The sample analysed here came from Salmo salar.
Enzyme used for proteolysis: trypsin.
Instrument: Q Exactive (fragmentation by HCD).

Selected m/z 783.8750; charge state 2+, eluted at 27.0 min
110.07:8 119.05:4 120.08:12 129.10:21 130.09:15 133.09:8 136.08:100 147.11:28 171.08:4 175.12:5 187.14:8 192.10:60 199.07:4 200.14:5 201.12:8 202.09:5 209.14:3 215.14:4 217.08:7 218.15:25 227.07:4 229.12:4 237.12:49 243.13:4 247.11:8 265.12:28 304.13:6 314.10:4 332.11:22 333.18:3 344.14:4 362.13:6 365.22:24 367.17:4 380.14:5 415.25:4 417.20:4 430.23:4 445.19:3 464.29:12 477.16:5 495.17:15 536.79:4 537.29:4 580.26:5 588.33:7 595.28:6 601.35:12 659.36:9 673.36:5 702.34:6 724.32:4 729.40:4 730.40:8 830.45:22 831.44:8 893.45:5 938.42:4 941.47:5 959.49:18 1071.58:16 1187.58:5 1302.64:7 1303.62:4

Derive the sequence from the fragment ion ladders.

The neutral mass of the precursor (m/z 783.8750, 2+) is 1565.735 Da.

y ladder, starting at 19.018 for water plus a proton, read from the C-terminus:
y1 147.11: +128.09 = K
y2 218.15: +71.04 = A
y3 365.22: +147.07 = F
y4 464.29: +99.07 = V
y5 601.35: +137.06 = H
y6 729.40: +128.05 = Q
y7 830.45: +101.05 = T
y8 959.49: +129.04 = E
y ion 1302.64: +343.15 = a stretch that the mass alone does not identify
Remainder from the last y ion to MH+: 264.10 = tentatively T + Y, order unknown

Beginning at a proton (1.007), read the b ions from the N-terminus:
b2 265.12: +264.11 = tentatively T + Y, order unknown
b3 380.14: +115.02 = D
b4 495.17: +115.03 = D

Joining the ladders at b 495.17 and y 959.49: 113.09 = L/I

The steps fix (264.11 Da)DDLETQHVFAK, where a mass stands for residues that they leave open. Leu and Ile weigh the same, so both are written L.

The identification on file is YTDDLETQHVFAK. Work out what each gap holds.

Gap 264.11 -> YT (264.111)
The whole peptide comes to 1565.736 Da, against 1565.735 measured.

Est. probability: 99%
Ion assignments: [(110.07, "imm(H)"), (120.08, "imm(F)"), (129.10, "y1-H2O"), (130.09, "y1-NH3"), (136.08, "imm(Y)"), (147.11, "y1"), (199.07, "int(TD-H2O)"), (200.14, "y2-H2O"), (201.12, "y2-NH3"), (215.14, "int(LE-CO)"), (217.08, "int(TD)"), (218.15, "y2"), (229.12, "int(DL)"), (237.12, "a2"), (243.13, "int(LE)"), (247.11, "b2-H2O"), (265.12, "b2"), (314.10, "int(TDD-H2O)"), (332.11, "int(TDD)"), (344.14, "int(DDL)"), (362.13, "b3-H2O"), (365.22, "y3"), (367.17, "int(TQH)"), (380.14, "b3"), (445.19, "int(TDDL)"), (464.29, "y4"), (477.16, "b4-H2O"), (495.17, "b4"), (536.79, "y9++"), (537.29, "y9++ 13C"), (601.35, "y5"), (702.34, "y12++"), (729.40, "y6"), (830.45, "y7"), (959.49, "y8"), (1302.64, "y11")]